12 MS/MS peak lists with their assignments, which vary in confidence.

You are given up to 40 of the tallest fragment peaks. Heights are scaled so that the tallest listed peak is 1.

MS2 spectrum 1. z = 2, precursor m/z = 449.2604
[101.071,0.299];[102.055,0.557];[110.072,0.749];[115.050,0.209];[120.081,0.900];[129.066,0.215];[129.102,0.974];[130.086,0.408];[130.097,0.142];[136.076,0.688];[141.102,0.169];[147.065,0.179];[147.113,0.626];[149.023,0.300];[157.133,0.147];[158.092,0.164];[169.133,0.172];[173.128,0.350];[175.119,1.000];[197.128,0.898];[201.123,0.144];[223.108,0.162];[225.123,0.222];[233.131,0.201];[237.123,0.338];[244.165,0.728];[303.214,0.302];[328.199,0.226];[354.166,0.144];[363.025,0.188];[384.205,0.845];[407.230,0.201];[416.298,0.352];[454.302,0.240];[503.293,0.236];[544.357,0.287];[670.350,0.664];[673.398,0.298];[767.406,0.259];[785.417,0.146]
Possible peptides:
- (-17.03)-QIEQLKR (very high, 99%)
Error: -1.9 ppm
Marked peaks: y1 at 175.119 | y2 at 303.214 | y3 at 416.298 | y4 at 544.357 | y5 at 673.398 | b2 at 225.123 | b3 at 354.166 | y1-NH3 at 158.092 | y5-H2O 2+ at 328.199 | a2 at 197.128 | imm. Q at 101.071 | imm. E at 102.055

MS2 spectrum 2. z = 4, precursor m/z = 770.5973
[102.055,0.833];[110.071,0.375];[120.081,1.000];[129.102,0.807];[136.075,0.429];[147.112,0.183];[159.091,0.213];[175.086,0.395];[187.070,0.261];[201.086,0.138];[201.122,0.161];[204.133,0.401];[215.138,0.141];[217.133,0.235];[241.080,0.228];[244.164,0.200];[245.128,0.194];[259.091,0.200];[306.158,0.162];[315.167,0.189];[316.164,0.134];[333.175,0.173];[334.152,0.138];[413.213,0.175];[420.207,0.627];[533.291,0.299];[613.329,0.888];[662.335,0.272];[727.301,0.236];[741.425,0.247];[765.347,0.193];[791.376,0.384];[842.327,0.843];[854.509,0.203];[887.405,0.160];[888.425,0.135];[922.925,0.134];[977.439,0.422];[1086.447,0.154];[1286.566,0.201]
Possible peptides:
- DYRYEDPFSIKDPFAEEGEEELSEGK (very high, 99%)
Error: -0.6 ppm
Marked peaks: y1 at 147.112 | y2 at 204.133 | y3 at 333.175 | y4 at 420.207 | y5 at 533.291 | y6 at 662.335 | y7 at 791.376 | y9 at 977.439 | b5 at 727.301 | b6 at 842.327 | b8 at 1086.447 | b10 at 1286.566 | b12 2+ at 765.347 | b14 2+ at 887.405 | b15 2+ at 922.925 | y1-H2O at 129.102 | y3-H2O at 315.167 | internal-EG at 187.070 | internal-AE at 201.086 | internal-SI at 201.122 | internal-PF-CO at 217.133 | internal-EE-H2O at 241.080 | internal-PF at 245.128 | internal-EE at 259.091 | internal-PFA at 316.164 | imm. E at 102.055 | imm. F at 120.081 | imm. Y at 136.075

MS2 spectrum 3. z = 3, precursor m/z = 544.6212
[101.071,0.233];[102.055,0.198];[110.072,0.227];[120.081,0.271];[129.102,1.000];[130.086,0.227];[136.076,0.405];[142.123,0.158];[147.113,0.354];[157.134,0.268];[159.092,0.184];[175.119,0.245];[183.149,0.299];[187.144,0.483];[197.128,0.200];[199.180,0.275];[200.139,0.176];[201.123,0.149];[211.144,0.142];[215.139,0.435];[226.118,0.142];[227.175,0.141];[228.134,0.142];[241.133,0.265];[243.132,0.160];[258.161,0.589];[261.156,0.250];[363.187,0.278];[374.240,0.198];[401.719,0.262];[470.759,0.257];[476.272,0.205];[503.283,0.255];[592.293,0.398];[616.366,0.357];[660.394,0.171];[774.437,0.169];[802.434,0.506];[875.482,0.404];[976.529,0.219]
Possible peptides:
- AKEAGEDTTLIELNK (high, 90%)
Error: +0.2 ppm
Marked peaks: y1 at 147.113 | y2 at 261.156 | y3 at 374.240 | y4 at 503.283 | y5 at 616.366 | b2 at 200.139 | y1-H2O at 129.102 | y1-NH3 at 130.086 | imm. E at 102.055

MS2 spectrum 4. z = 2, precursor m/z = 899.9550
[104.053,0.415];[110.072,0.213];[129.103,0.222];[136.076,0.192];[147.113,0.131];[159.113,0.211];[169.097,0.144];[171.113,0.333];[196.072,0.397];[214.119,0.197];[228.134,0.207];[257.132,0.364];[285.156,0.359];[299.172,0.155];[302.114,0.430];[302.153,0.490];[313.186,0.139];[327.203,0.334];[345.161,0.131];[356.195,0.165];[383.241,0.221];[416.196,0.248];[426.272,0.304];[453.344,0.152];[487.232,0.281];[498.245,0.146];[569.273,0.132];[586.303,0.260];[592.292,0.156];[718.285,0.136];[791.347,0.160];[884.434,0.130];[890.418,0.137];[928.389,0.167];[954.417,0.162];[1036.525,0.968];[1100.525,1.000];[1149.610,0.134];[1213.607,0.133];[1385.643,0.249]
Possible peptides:
- VAMVNAIPMNM(+15.99)LDHVK (low, 50%)
- VAMVNAIPM(+15.99)NMLDHVK (very low, 35%)
Marked peaks (first sequence): y1 at 147.113 | y3 at 383.241 | y9 at 1100.525 | y10 at 1213.607 | b2 at 171.113 | b3 at 302.153 | b6 at 586.303 | y1-H2O at 129.103 | y9-CH4SO at 1036.525 | y10-CH4SO at 1149.610 | b6-NH3 at 569.273 | internal-VNA at 285.156 | internal-NAI at 299.172 | internal-MVN at 345.161 | internal-AMVN at 416.196 | internal-PMNM(+15.99)LD at 718.285 | imm. M at 104.053 | imm. H at 110.072

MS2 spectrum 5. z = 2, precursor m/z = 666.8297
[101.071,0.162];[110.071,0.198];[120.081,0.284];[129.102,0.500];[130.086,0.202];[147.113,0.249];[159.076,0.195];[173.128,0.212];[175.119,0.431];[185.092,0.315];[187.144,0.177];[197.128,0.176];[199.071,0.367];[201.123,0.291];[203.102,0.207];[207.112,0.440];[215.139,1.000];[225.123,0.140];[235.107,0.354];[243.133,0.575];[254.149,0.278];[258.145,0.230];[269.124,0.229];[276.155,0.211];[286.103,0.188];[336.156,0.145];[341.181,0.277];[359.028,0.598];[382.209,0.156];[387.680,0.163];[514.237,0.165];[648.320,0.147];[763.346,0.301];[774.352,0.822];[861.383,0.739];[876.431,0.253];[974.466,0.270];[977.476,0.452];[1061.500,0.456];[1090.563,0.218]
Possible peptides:
- GTLSLSPYHSDR (very high, 99%)
Error: -1.6 ppm
Marked peaks: y1 at 175.119 | y4 at 514.237 | y6 at 774.352 | y6 2+ at 387.680 | y7 at 861.383 | y8 at 974.466 | y9 at 1061.500 | b2 at 159.076 | b3-H2O at 254.149 | b4-H2O at 341.181 | imm. H at 110.071

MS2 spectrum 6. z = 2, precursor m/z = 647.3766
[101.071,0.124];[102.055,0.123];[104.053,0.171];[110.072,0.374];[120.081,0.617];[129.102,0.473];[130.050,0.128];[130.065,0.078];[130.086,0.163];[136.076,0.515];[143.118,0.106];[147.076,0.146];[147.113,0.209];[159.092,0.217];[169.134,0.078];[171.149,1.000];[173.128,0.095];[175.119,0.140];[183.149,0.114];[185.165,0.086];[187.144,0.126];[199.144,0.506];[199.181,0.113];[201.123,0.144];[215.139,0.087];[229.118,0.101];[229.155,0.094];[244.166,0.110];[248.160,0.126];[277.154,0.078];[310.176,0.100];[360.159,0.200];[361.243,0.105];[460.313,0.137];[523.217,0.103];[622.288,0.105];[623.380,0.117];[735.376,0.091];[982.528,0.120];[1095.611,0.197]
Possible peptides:
- VVLDMLYVLTK (very high, 99%)
Error: -2.1 ppm
Marked peaks: y1 at 147.113 | y2 at 248.160 | y3 at 361.243 | y4 at 460.313 | y5 at 623.380 | y8 at 982.528 | y9 at 1095.611 | b2 at 199.144 | y1-H2O at 129.102 | y1-NH3 at 130.086 | a2 at 171.149 | internal-LT-CO at 187.144 | internal-LD-CO at 201.123 | internal-LT at 215.139 | internal-LD at 229.118 | internal-LY at 277.154 | internal-LDM at 360.159 | imm. M at 104.053 | imm. Y at 136.076

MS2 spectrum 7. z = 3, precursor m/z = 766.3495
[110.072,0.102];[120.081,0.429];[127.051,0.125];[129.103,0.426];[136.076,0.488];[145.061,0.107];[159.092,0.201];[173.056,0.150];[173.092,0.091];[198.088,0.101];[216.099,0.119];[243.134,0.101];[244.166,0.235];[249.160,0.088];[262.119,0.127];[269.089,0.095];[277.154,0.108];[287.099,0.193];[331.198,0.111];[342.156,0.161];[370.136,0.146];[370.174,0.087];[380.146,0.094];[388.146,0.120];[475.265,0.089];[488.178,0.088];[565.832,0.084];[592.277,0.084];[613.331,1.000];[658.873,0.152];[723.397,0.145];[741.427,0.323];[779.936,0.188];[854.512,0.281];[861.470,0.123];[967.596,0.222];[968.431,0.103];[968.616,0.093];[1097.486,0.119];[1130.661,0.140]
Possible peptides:
- EAFNISEYFVEGSSFDGDRK (low, 60%)
Marked peaks: y4 at 475.265 | y9 at 968.431 | y10 at 1097.486 | y1-H2O at 129.103 | a2 at 173.092 | imm. F at 120.081 | imm. Y at 136.076

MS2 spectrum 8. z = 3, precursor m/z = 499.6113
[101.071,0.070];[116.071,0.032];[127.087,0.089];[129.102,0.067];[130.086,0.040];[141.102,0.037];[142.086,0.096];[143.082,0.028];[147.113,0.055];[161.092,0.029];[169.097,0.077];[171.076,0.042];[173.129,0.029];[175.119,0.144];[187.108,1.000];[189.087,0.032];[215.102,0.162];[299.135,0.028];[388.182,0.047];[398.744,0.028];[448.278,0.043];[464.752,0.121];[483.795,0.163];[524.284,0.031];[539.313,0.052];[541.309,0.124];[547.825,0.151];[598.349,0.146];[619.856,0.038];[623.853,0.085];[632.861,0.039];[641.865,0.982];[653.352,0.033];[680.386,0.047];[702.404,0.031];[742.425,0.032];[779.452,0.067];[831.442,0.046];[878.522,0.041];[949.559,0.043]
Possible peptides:
- DVSTQAVVRPPATR (very high, 99%)
Error: +0.9 ppm
Marked peaks: y1 at 175.119 | y5 at 541.309 | y7 2+ at 398.744 | y8 2+ at 448.278 | y9 2+ at 483.795 | y10 2+ at 547.825 | y11 2+ at 598.349 | y12 2+ at 641.865 | b2 at 215.102 | y5-NH3 at 524.284 | y6-NH3 at 680.386 | y7-NH3 at 779.452 | y8-NH3 at 878.522 | y9-NH3 at 949.559 | y10-NH3 2+ at 539.313 | y12-H2O 2+ at 632.861 | a2 at 187.108 | internal-PA-CO at 141.102 | internal-ST-CO at 161.092 | internal-PA at 169.097 | internal-ST-H2O at 171.076 | internal-ST at 189.087 | internal-STQA at 388.182 | imm. Q at 101.071

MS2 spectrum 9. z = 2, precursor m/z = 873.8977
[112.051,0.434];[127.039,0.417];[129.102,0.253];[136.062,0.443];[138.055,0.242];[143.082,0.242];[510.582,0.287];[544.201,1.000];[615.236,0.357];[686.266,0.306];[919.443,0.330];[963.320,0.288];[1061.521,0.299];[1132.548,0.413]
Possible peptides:
- (-17.03)-QSSSGGGAAAAGQTGQATEK (low, 60%)
Marked peaks: y9 at 919.443 | y11 at 1061.521 | y12 at 1132.548 | b7 at 544.201 | b8 at 615.236 | b9 at 686.266 | y1-H2O at 129.102 | internal-AA at 143.082

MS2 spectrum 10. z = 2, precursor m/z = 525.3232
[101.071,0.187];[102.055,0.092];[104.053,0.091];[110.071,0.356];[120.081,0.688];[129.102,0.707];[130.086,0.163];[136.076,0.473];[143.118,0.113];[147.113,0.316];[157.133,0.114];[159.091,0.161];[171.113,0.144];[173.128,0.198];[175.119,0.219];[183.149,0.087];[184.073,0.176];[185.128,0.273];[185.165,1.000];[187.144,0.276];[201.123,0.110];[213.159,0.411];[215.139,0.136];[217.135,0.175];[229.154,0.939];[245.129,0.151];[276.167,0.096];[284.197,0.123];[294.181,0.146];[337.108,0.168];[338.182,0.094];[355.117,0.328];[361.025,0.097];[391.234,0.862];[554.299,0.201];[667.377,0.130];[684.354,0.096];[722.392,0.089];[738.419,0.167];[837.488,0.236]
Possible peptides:
- LVVALYPFK (very high, 99%)
Error: -0.2 ppm
Marked peaks: y1 at 147.113 | y2 at 294.181 | y3 at 391.234 | y4 at 554.299 | y5 at 667.377 | y6 at 738.419 | y7 at 837.488 | b2 at 213.159 | y1-H2O at 129.102 | y1-NH3 at 130.086 | a2 at 185.165 | internal-VA-CO at 143.118 | internal-AL-CO at 157.133 | internal-VA at 171.113 | internal-AL at 185.128 | internal-PF-CO at 217.135 | internal-PF at 245.129 | internal-VAL at 284.197 | imm. F at 120.081 | imm. Y at 136.076

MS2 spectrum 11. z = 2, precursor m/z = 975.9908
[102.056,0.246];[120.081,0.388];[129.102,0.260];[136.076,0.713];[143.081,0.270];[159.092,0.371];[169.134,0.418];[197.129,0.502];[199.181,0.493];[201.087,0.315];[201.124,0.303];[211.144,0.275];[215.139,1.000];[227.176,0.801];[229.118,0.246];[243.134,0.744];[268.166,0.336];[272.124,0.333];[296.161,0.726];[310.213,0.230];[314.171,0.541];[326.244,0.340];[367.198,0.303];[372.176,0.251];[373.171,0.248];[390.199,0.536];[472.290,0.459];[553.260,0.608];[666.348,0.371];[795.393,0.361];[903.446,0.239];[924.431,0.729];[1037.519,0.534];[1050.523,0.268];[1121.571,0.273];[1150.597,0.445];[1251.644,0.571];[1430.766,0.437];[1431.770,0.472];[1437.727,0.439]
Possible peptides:
- ELAAEWTLIEELYNEK (very high, 99%)
Error: +2.5 ppm
Marked peaks: y3 at 390.199 | y4 at 553.260 | y5 at 666.348 | y6 at 795.393 | y7 at 924.431 | y8 at 1037.519 | y9 at 1150.597 | y10 at 1251.644 | y11 at 1437.727 | b2 at 243.134 | b3 at 314.171 | y1-H2O at 129.102 | y3-NH3 at 373.171 | b3-H2O at 296.161 | b4-H2O at 367.198 | a1 at 102.056 | a2 at 215.139 | internal-AA at 143.081 | internal-LI-CO at 199.181 | internal-AE at 201.087 | internal-LI at 227.176 | internal-AAE at 272.124 | internal-IEE at 372.176 | imm. Y at 136.076 | imm. W at 159.092

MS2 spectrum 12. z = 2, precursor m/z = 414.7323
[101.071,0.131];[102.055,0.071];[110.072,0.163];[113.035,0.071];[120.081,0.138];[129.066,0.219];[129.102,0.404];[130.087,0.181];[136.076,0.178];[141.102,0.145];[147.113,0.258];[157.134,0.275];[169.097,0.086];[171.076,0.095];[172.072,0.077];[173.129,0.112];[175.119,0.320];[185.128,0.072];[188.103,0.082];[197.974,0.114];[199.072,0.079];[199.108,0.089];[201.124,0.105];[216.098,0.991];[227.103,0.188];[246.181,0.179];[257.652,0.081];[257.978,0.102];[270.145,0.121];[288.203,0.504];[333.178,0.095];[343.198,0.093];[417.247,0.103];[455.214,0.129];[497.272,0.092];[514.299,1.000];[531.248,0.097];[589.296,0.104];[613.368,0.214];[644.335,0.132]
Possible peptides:
- TNVPEIR (very high, 99%)
Error: -0.1 ppm
Marked peaks: y1 at 175.119 | y2 at 288.203 | y3 at 417.247 | y4 at 514.299 | y4 2+ at 257.652 | y5 at 613.368 | b2 at 216.098 | y4-NH3 at 497.272 | b2-NH3 at 199.072 | a2 at 188.103 | internal-PE-CO at 199.108 | internal-PE at 227.103 | imm. E at 102.055

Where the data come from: The sample material stems from Drosophila melanogaster. The digestion used trypsin. MS/MS on Q Exactive, fragmentation by HCD.